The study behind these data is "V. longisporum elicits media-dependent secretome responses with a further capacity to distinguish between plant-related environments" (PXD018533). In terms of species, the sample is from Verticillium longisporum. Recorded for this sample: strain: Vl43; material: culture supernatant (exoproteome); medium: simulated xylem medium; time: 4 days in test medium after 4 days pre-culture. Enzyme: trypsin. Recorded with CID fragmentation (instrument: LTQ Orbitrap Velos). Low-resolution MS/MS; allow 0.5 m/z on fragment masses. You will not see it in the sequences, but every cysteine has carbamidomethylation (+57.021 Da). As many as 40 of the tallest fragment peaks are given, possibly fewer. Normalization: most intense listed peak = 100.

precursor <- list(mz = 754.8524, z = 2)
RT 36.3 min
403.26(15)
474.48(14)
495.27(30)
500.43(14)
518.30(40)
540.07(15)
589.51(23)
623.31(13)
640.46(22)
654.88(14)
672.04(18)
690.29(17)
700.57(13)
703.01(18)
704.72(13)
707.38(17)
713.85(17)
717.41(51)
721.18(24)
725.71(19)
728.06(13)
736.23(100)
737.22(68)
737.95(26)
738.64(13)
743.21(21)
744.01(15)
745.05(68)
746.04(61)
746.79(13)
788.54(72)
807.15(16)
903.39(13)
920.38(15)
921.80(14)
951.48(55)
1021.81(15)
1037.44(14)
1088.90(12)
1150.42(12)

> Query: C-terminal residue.
Arginine [R].

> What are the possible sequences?
- SLEDLYAQDANNR (0.99)

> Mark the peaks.
y3 = 403.26 | y4 = 474.48 | y5 = 589.51 | y11²⁺ = 654.88 | y6 = 717.41 | y7 = 788.54 | b8-NH3 = 903.39 | b8 = 920.38 | y8 = 951.48